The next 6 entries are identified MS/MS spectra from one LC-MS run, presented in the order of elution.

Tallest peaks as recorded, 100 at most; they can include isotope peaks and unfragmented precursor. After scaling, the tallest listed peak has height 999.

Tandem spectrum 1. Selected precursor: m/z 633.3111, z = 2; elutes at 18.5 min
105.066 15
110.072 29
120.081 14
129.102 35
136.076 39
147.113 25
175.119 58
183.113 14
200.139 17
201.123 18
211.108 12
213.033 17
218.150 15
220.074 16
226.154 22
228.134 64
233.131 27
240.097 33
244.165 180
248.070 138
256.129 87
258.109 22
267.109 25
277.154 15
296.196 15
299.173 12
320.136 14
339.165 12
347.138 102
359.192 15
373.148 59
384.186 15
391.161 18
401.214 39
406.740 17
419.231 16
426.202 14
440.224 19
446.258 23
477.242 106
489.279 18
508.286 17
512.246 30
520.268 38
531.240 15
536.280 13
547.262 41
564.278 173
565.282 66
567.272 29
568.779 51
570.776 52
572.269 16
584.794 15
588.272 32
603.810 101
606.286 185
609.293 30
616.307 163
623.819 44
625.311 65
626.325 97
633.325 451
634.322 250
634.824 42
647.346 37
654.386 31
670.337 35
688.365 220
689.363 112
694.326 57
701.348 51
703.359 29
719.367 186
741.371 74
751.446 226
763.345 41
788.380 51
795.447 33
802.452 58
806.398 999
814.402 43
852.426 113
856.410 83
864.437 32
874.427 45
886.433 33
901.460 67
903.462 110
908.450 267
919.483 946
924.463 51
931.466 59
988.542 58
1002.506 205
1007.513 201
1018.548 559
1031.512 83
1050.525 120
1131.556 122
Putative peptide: SC[+57.0215]VLSIETSNR 99%
Modified residues: carbamidomethylation on C2; Elemental formula: C50H88N16O20S; Protein: Uncharacterized protein (PPAR00522_LOCUS17407, A0A7S0VAL2)
Annotated peaks:
| m/z | ion |
|---|---|
| 175.12 | y_1 |
| 183.11 | int LS-H2O |
| 201.12 | int LS |
| 220.07 | a_2 |
| 248.07 | b_2 |
| 347.14 | b_3 |
| 477.24 | y_4 |
| 588.27 | y_5-H2O |
| 606.29 | y_5 |
| 719.37 | y_6 |
| 788.38 | y_7-H2O |
| 806.40 | y_7 |
| 919.48 | y_8 |
| 1018.55 | y_9 |

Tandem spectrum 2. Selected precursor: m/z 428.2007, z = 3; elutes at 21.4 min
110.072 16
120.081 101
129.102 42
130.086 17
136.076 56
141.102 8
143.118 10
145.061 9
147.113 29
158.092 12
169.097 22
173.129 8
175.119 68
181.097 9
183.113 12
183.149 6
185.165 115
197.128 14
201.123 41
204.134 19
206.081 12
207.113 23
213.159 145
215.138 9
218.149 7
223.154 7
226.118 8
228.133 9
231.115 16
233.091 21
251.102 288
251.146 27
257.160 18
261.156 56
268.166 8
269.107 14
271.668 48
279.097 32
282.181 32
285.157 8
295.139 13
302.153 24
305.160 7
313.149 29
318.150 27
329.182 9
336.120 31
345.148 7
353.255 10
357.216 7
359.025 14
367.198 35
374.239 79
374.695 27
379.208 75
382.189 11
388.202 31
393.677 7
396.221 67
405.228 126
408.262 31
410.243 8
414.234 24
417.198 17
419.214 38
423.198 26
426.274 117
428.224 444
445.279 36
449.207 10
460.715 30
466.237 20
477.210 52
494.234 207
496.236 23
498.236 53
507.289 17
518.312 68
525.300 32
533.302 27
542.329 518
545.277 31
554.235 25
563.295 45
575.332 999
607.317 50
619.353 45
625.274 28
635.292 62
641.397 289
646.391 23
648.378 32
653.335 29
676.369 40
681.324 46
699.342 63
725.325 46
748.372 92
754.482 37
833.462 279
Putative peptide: GSFAGDLHMYGK 90%
Modified residues: none; Elemental formula: C57H83N15O17S; Protein: methylmalonate-semialdehyde dehydrogenase (CoA acylating) (PPAR00522_LOCUS416, A0A7S0UIT6)
Annotated peaks:
| m/z | ion |
|---|---|
| 110.07 | imm H |
| 120.08 | imm F |
| 129.10 | y_1-H2O |
| 130.09 | y_1-NH3 |
| 136.08 | imm Y |
| 145.06 | b_2 |
| 147.11 | y_1 |
| 204.13 | y_2 |
| 318.15 | y_5²⁺ |
| 345.15 | b_4-H2O |
| 367.20 | y_3 |
| 374.70 | y_6²⁺ |
| 423.20 | y_7-H2O²⁺ |
| 460.72 | y_8²⁺ |
| 496.24 | y_9²⁺ |
| 498.24 | y_4 |
| 635.29 | y_5 |
| 748.37 | y_6 |

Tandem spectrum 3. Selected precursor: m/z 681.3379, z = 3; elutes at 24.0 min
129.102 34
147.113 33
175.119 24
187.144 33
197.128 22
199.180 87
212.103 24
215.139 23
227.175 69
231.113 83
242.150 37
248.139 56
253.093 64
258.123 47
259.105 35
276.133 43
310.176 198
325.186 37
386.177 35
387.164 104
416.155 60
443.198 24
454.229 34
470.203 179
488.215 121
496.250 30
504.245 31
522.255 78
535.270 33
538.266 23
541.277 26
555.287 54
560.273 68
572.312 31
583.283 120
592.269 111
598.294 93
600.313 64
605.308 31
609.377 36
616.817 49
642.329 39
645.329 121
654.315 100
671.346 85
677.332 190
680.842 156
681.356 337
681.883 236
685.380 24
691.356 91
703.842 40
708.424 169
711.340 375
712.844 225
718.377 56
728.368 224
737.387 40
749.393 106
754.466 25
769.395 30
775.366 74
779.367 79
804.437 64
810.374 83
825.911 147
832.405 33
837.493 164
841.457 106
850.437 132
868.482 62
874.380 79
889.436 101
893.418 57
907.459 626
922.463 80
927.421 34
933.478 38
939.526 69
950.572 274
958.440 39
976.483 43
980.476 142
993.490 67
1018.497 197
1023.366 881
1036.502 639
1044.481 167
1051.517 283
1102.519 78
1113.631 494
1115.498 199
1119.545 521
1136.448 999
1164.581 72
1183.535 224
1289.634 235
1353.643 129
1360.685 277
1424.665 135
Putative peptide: QFQTIAGLM[+15.9949]EGTARPDYK 99%
Modified residues: oxidation on M9; Elemental formula: C89H140N24O29S; Protein: H(+)-exporting diphosphatase (PPAR00522_LOCUS9440, A0A6U0VPJ2)
Annotated peaks:
| m/z | ion |
|---|---|
| 129.10 | y_1-H2O |
| 147.11 | y_1 |
| 242.15 | int IAG |
| 248.14 | a_2 |
| 258.12 | b_2-H2O |
| 259.11 | b_2-NH3 |
| 276.13 | b_2 |
| 310.18 | y_2 |
| 386.18 | b_3-H2O |
| 387.16 | b_3-NH3 |
| 454.23 | y_8²⁺ |
| 488.22 | b_4-NH3 |
| 504.25 | y_4-H2O |
| 522.26 | y_4 |
| 560.27 | y_10-CH4SO²⁺ |
| 592.27 | y_10²⁺ |
| 600.31 | b_5-H2O |
| 645.33 | y_12-CH4SO²⁺ |
| 671.35 | b_6-H2O |
| 677.33 | y_12²⁺ |
| 680.84 | y_13-CH4SO²⁺ |
| 703.84 | y_13-H2O²⁺ |
| 712.84 | y_13²⁺ |
| 728.37 | b_7-H2O |
| 737.39 | y_14-CH4SO²⁺ |
| 749.39 | y_6 |
| 769.40 | y_14²⁺ |
| 841.46 | b_8-H2O |
| 850.44 | y_7 |
| 907.46 | y_8 |
| 1018.50 | y_9-H2O |
| 1036.50 | y_9 |
| 1119.55 | y_10-CH4SO |
| 1183.54 | y_10 |
| 1353.64 | y_12 |
| 1360.69 | y_13-CH4SO |
| 1424.67 | y_13 |

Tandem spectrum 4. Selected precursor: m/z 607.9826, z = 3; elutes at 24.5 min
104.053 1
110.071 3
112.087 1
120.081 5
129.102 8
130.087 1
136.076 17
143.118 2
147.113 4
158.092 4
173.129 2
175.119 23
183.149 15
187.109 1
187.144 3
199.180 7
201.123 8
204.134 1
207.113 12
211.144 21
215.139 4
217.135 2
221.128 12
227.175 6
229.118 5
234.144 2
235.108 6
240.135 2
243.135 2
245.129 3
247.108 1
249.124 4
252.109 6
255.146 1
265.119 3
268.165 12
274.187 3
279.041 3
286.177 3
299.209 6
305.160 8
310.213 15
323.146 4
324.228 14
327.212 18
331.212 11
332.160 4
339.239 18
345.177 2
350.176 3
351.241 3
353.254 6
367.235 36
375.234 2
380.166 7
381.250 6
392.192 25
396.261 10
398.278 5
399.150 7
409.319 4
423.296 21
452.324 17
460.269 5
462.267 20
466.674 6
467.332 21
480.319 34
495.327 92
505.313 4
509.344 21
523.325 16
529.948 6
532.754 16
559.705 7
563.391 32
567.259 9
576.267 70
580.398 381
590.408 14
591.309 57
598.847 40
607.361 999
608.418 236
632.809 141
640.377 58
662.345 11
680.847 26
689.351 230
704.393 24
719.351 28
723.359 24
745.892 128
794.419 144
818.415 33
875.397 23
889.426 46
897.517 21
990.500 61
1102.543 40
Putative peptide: YAPLLLSTGTSEEERR 99%
Modified residues: none; Elemental formula: C78H128N22O28; Protein: TOG domain-containing protein (PPAR00522_LOCUS16125, A0A7S0VCH6)
Annotated peaks:
| m/z | ion |
|---|---|
| 112.09 | imm R-NH3 |
| 136.08 | imm Y |
| 158.09 | y_1-NH3 |
| 175.12 | y_1 |
| 207.11 | a_2 |
| 235.11 | b_2 |
| 324.23 | int PLL |
| 332.16 | b_3 |
| 529.95 | y_14³⁺ |
| 532.75 | y_9²⁺ |
| 567.26 | y_10-H2O²⁺ |
| 576.27 | y_10²⁺ |
| 632.81 | y_11²⁺ |
| 689.35 | y_12²⁺ |
| 745.89 | y_13²⁺ |
| 794.42 | y_14²⁺ |

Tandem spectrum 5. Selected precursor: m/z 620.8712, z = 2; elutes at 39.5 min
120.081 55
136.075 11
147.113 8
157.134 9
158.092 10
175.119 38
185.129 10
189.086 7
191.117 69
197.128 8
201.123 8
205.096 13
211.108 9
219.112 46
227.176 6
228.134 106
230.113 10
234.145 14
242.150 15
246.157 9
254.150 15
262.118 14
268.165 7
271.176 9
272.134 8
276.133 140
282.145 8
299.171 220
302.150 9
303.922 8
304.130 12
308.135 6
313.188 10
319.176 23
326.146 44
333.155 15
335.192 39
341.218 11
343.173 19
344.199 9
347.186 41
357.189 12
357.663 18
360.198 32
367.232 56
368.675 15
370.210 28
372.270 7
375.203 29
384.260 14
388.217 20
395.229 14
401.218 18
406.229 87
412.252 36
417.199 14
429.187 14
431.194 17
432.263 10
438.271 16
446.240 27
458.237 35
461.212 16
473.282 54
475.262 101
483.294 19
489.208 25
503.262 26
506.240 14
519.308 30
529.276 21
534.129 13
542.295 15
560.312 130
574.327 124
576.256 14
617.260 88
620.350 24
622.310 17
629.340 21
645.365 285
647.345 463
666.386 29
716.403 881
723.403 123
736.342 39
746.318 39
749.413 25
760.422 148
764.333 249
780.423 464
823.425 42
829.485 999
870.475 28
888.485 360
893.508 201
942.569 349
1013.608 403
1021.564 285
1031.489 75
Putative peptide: LNALLAAVTQAR 99%
Modified residues: none; Elemental formula: C54H97N17O16; Protein: Uncharacterized protein (PPAR00522_LOCUS17258, A0A7S0VE84)
Annotated peaks:
| m/z | ion |
|---|---|
| 157.13 | int AL-CO |
| 158.09 | y_1-NH3 |
| 175.12 | y_1 |
| 185.13 | int AL |
| 201.12 | int VT |
| 211.11 | b_2-NH3 |
| 227.18 | int LL |
| 228.13 | b_2 |
| 230.11 | int TQ |
| 242.15 | int AAV |
| 246.16 | y_2 |
| 271.18 | a_3 |
| 282.15 | b_3-NH3 |
| 299.17 | b_3 |
| 357.19 | y_3-NH3 |
| 384.26 | a_4 |
| 395.23 | b_4-NH3 |
| 412.25 | b_4 |
| 458.24 | y_4-NH3 |
| 475.26 | y_4 |
| 574.33 | y_5 |
| 645.37 | y_6 |
| 716.40 | y_7 |
| 829.49 | y_8 |
| 942.57 | y_9 |
| 1013.61 | y_10 |
Likely co-fragmented peptide: STHYQFPIGAISSIANR, charge 3, m/z 621.32; its peaks: b_2 189.09, b_3 326.15, y_3 360.20, y_4 473.28, b_4 489.21, y_5 560.31, y_6 647.35, b_6 764.33, y_9 888.49, b_9 1031.49

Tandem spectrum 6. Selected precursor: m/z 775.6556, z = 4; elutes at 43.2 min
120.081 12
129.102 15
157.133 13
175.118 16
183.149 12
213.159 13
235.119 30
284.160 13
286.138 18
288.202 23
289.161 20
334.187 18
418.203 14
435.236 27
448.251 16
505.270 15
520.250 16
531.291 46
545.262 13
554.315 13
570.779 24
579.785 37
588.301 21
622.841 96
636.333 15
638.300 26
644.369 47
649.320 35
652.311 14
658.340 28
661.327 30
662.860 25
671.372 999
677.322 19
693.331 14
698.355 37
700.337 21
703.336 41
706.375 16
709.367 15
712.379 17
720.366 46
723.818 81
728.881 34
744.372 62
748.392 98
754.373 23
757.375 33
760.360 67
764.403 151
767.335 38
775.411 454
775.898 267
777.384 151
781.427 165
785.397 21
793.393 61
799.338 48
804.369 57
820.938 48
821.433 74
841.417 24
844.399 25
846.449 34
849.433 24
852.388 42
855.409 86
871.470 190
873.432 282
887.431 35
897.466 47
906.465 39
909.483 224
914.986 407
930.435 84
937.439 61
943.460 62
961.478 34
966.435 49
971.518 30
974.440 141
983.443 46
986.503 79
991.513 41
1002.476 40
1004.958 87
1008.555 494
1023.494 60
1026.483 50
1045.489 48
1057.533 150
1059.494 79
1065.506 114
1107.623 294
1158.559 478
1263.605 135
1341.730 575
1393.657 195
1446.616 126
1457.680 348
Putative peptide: IASKEESQLGDISTLADPHVVQHLIENR 99%
Modified residues: none; Elemental formula: C133H219N39O46; Protein: acetate--CoA ligase (PPAR00522_LOCUS4459, A0A7S0UP38)
Annotated peaks:
| m/z | ion |
|---|---|
| 157.13 | a_2 |
| 175.12 | y_1 |
| 235.12 | int PH |
| 286.14 | int LGD |
| 289.16 | y_2 |
| 334.19 | int PHV |
| 418.20 | y_3 |
| 531.29 | y_4 |
| 554.32 | y_9²⁺ |
| 570.78 | b_11-H2O²⁺ |
| 579.79 | b_11²⁺ |
| 622.84 | y_10²⁺ |
| 636.33 | b_12²⁺ |
| 644.37 | y_5 |
| 658.34 | b_6 |
| 662.86 | y_11-NH3²⁺ |
| 671.37 | y_11²⁺ |
| 720.37 | y_12-NH3²⁺ |
| 728.88 | y_12²⁺ |
| 764.40 | y_13²⁺ |
| 781.43 | y_6 |
| 820.94 | y_14²⁺ |
| 821.43 | y_14²⁺ isotope |
| 855.41 | b_8-H2O |
| 871.47 | y_15²⁺ |
| 873.43 | b_8 |
| 906.47 | y_16-NH3²⁺ |
| 909.48 | y_7 |
| 914.99 | y_16²⁺ |
| 971.52 | y_17²⁺ |
| 986.50 | b_9 |
| 991.51 | y_8-NH3 |
| 1008.56 | y_8 |
| 1057.53 | y_19²⁺ |
| 1107.62 | y_9 |
| 1158.56 | b_11 |
| 1341.73 | y_11 |

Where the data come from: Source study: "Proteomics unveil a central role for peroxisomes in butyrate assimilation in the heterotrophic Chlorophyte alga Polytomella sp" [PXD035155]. Source species: Polytomella sp. SAG 198.80. Sample conditions: strain: SAG 198.80; material: cells; medium: HBP medium with butyrate (1 gC/L); time: exponential growth phase. Digestion of the proteins employed trypsin. Spectra from Q Exactive HF.